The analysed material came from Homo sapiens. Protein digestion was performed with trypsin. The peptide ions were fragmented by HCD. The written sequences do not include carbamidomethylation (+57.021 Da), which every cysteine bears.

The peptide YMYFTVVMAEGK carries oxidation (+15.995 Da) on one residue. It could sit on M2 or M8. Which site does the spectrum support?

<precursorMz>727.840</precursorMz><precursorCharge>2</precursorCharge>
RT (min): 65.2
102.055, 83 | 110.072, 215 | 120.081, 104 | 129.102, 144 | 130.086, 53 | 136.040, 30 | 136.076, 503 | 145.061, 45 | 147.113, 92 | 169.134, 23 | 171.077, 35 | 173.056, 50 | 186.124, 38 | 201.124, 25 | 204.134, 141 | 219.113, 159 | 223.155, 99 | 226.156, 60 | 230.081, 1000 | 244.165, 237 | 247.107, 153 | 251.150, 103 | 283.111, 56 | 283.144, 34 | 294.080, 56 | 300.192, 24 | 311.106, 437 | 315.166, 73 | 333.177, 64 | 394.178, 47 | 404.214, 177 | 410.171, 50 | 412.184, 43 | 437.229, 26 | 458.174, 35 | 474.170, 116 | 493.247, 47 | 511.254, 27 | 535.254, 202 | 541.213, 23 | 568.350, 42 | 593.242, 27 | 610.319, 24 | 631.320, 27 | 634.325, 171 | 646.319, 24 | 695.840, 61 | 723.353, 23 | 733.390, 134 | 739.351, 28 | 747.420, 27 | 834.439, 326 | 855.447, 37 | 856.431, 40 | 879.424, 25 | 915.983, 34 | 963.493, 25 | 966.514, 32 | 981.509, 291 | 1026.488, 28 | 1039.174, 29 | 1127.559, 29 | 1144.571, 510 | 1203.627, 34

Placement on M2 fits b(2) at 311.106, y(8) at 834.439 and y(10) at 1144.571; placement on M8 does not. The modification is assigned to M2: YM[Oxidation]YFTVVMAEGK.

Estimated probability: 0.99
Ions assigned: Imm-E = 102.055, Imm-F = 120.081, y(1)-H2O = 129.102, y(1)-NH3 = 130.086, Imm-Y = 136.076, y(1) = 147.113, y(2)-H2O = 186.124, TV internal = 201.124, y(2) = 204.134, b(2)-CH4SO = 247.107, a(2) = 283.111, TVV internal = 300.192, b(2) = 311.106, y(3)-H2O = 315.166, y(3) = 333.177, YFT-H2O internal = 394.178, y(4) = 404.214, b(3)-CH4SO = 410.171, YFT internal = 412.184, M[Oxidation]YF internal = 458.174, b(3) = 474.170, YFTV internal = 511.254, y(5) = 535.254, y(6) = 634.325, precursor-CH4SO++ = 695.840, y(7) = 733.390, y(8) = 834.439, y(9)-H2O = 963.493, y(9) = 981.509, y(10) = 1144.571